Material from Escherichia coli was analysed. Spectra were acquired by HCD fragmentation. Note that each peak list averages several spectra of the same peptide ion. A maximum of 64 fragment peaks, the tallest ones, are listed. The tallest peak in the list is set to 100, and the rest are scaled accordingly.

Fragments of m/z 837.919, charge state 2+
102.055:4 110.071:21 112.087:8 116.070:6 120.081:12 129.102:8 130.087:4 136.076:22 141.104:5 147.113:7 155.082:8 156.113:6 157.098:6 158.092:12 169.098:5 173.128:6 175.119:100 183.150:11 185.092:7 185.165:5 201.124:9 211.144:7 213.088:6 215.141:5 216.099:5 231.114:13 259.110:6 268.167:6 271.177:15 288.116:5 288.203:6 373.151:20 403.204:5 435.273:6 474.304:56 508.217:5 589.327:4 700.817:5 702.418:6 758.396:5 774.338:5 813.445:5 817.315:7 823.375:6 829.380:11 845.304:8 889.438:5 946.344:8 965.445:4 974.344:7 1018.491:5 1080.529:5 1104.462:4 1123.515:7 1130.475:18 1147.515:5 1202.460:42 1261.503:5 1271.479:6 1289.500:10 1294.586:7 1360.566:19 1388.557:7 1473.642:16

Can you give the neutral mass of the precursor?
1673.823 Da, which is the difference m/z − 1.00728 multiplied by 2.

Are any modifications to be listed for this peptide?
No, nothing to report.

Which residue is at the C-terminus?
R, arginine.

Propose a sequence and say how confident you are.
IGPLFEEMHADLFR (confident, 98%)

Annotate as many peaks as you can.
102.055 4 imm. E
110.071 21 imm. H
112.087 8 imm. R-NH3
116.070 6 n/a
120.081 12 imm. F
129.102 8 n/a
130.087 4 n/a
136.076 22 n/a
141.104 5 n/a
147.113 7 n/a
155.082 8 n/a
156.113 6 n/a
157.098 6 n/a
158.092 12 y1-NH3
169.098 5 n/a
173.128 6 n/a
175.119 100 y1
183.150 11 n/a
185.092 7 n/a
185.165 5 n/a
201.124 9 n/a
211.144 7 n/a
213.088 6 n/a
215.141 5 n/a
216.099 5 n/a
231.114 13 n/a
259.110 6 n/a
268.167 6 b3
271.177 15 n/a
288.116 5 n/a
288.203 6 n/a
373.151 20 n/a
403.204 5 n/a
435.273 6 y3
474.304 56 n/a
508.217 5 n/a
589.327 4 n/a
700.817 5 n/a
702.418 6 n/a
758.396 5 y6
774.338 5 n/a
813.445 5 n/a
817.315 7 n/a
823.375 6 n/a
829.380 11 n/a
845.304 8 n/a
889.438 5 y7
946.344 8 n/a
965.445 4 n/a
974.344 7 n/a
1018.491 5 n/a
1080.529 5 n/a
1104.462 4 n/a
1123.515 7 n/a
1130.475 18 n/a
1147.515 5 y9
1202.460 42 n/a
1261.503 5 n/a
1271.479 6 n/a
1289.500 10 n/a
1294.586 7 y10
1360.566 19 n/a
1388.557 7 n/a
1473.642 16 n/a